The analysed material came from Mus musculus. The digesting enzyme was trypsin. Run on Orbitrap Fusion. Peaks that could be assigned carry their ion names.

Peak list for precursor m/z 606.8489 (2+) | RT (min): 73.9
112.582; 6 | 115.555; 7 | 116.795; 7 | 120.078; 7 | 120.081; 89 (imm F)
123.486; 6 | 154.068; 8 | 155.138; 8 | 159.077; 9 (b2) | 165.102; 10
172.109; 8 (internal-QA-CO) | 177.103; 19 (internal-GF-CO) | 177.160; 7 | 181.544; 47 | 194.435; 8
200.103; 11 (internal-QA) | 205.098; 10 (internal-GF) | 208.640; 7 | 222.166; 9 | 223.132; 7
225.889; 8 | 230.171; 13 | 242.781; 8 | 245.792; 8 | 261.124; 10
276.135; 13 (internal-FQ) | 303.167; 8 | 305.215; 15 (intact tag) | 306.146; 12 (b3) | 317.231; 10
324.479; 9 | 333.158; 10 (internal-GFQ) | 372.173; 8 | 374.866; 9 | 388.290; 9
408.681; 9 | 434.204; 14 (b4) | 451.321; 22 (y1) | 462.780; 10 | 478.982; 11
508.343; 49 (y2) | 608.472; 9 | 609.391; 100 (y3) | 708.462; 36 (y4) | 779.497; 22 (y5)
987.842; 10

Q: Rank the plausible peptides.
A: TGFQAVTGK[TMTpro]
Confidence: 0.99

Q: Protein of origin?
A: Eukaryotic translation initiation factor 2 subunit 2 (Eif2s2, Q99L45), residues 314 to 322.

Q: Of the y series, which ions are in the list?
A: y1, y2, y3, y4 and y5.

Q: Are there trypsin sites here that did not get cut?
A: No missed cleavages.